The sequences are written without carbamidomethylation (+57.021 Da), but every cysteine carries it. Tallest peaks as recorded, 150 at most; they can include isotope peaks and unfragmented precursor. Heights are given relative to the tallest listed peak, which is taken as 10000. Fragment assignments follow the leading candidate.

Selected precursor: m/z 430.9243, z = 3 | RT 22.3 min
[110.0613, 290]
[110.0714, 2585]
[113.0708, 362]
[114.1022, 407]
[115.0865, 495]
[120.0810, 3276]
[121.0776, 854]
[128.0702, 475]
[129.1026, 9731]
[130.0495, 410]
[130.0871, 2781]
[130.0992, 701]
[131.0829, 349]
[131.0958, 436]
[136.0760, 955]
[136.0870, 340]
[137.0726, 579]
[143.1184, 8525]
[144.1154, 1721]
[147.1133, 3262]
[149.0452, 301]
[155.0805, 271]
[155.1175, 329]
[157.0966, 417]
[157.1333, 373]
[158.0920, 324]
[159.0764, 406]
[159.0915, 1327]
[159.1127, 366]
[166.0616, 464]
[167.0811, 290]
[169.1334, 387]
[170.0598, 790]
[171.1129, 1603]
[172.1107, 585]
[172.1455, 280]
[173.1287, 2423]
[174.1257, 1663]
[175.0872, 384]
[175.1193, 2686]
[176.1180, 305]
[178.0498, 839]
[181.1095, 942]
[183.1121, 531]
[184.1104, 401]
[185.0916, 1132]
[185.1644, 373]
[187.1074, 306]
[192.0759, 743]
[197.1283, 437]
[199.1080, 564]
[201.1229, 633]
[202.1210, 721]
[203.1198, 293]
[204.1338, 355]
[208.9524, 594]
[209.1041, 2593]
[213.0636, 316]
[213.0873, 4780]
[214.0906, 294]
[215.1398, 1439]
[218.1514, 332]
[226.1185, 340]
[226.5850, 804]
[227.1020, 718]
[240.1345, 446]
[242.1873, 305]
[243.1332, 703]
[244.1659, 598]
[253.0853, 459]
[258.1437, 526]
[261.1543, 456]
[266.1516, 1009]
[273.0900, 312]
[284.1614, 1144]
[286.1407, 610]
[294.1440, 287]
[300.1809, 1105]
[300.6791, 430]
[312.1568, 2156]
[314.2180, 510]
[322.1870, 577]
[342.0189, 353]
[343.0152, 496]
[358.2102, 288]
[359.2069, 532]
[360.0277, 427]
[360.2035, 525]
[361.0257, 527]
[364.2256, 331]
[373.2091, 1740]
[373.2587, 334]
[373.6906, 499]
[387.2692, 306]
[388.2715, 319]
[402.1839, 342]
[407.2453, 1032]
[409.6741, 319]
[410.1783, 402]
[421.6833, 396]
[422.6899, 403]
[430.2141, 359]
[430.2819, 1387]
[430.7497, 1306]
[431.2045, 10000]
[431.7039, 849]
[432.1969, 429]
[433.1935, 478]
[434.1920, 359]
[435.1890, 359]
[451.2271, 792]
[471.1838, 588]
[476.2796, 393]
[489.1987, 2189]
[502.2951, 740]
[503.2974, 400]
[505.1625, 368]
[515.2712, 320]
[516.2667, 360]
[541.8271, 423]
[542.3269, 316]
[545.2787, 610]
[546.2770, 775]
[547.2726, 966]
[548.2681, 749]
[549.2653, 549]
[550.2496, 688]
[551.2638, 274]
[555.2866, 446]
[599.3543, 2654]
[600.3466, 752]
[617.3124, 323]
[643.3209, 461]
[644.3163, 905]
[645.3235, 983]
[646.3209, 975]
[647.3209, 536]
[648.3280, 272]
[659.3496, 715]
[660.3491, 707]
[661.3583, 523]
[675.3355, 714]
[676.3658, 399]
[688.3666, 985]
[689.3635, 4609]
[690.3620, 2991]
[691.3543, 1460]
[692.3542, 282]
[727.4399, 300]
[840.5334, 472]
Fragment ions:
m/z 175.1193: y1
m/z 373.2587: y3
m/z 502.2951: y4
m/z 599.3543: y5
m/z 300.1809: y5^2
m/z 727.4399: y6
m/z 364.2256: y6^2
m/z 840.5334: y7
m/z 541.8271: y9^2
m/z 407.2453: y10^3
m/z 209.1041: b2
m/z 322.1870: b3
m/z 451.2271: b4
m/z 226.1185: b4^2
m/z 158.0920: y1-17
m/z 476.2796: y8-18^2
m/z 181.1095: a2
m/z 110.0714: immonium H
m/z 503.2974: y4 iso1
m/z 542.3269: y9^2 iso1
Possible sequences:
1) AHIEIKPEVVR (0.90)
Monoisotopic mass: 1289.7456 Da
Precursor error: +4.3 ppm
Intensity explained: 13%
Backbone bonds with an ion: 9 of 10
Measured neutral mass: 1289.751 Da
Order taken from the database: none

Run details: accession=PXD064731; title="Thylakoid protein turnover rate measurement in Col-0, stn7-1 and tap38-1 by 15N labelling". Organism of origin: Arabidopsis thaliana. The sample: strain: Col-0; genotype: wild type; treatment: 15N metabolic labelling. The enzyme used for digestion was trypsin. Spectra were recorded on Orbitrap Exploris 240 using HCD fragmentation.